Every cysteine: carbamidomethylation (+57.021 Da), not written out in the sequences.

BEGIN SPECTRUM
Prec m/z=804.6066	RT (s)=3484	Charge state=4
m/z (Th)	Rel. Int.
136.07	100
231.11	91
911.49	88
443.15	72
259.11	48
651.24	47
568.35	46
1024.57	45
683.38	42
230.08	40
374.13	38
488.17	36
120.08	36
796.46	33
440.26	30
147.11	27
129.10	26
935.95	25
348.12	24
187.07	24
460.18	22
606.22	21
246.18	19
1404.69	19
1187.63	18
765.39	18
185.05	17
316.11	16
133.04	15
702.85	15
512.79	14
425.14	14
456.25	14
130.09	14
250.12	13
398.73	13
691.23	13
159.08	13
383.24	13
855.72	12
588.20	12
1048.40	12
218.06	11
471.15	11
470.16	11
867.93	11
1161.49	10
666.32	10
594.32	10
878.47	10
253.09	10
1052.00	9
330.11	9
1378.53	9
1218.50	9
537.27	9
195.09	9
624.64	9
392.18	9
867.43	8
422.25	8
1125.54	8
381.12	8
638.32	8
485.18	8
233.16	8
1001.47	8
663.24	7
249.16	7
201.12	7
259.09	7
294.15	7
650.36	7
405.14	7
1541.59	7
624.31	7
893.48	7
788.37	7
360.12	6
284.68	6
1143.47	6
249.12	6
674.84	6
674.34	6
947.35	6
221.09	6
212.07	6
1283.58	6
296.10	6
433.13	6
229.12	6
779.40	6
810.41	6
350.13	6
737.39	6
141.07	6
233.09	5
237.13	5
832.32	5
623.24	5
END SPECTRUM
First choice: (pyro)-QFDNYGEEFTMHDTIGCYLDIDKGHVK [confident, 99%]
Modified residues: cyclisation to pyroglutamate on the N-terminus; Calculated monoisotopic mass: 3214.4012 Da; Precursor mass error: -1.2 ppm; Matched intensity: 76%; Protein match: ATP-dependent RNA helicase DDX1 (DDX1, Q92499); Order not shown by the fragments: Q1-F2, G6-E8, D13-I15
Explained peaks: Imm-F = 120.08 | y1-H2O = 129.10 | y1-NH3 = 130.09 | Imm-C(cam) = 133.04 | Imm-Y = 136.07 | y1 = 147.11 | GE-CO internal = 159.08 | GE internal = 187.07 | GH internal = 195.09 | LD-CO internal = 201.12 | GC internal = 218.06 | YG internal = 221.09 | LD internal = 229.12 | DN internal = 230.08 | a2 = 231.11 | HV internal = 237.13 | y2 = 246.18 | FT internal = 249.12 | HD internal = 253.09 | EE internal = 259.09 | b2 = 259.11 | y5++ = 284.68 | GHV internal = 294.15 | GEE internal = 316.11 | YGE internal = 350.13 | b3 = 374.13 | GCY internal = 381.12 | y3 = 383.24 | YLD internal = 392.18 | y7++ = 398.73 | y4-H2O = 422.25 | y4 = 440.26 | y8++ = 456.25 | a4 = 460.18 | b4-H2O = 470.16 | b4-NH3 = 471.15 | TMHD internal = 485.18 | b4 = 488.17 | y9++ = 512.79 | y5 = 568.35 | y10++ = 594.32 | a5 = 623.24 | y16+++ = 624.31 | y16+++ isotope = 624.64 | b5 = 651.24 | y11++ = 674.34 | y11++ isotope = 674.84 | y6 = 683.38 | b6-NH3 = 691.23 | y12++ = 702.85 | y7 = 796.46 | y22+++ = 855.72 | y15++ = 867.43 | y15++ isotope = 867.93 | y8-H2O = 893.48 | y8 = 911.49 | y16++ = 935.95 | y17++ = 1001.47 | y9 = 1024.57 | y18++ = 1052.00 | y19++ = 1125.54 | y10 = 1187.63 | y12 = 1404.69

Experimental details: Sample species: Homo sapiens. The sample: clinical group: histologically normal; time: fetal; material: heart; extract: basic reversed-phase peptide fractionation; method: basic reversed-phase fractionation, LTQ Orbitrap Elite; fraction: 05. Peptides were produced with trypsin as the protease. Fragmentation method: HCD.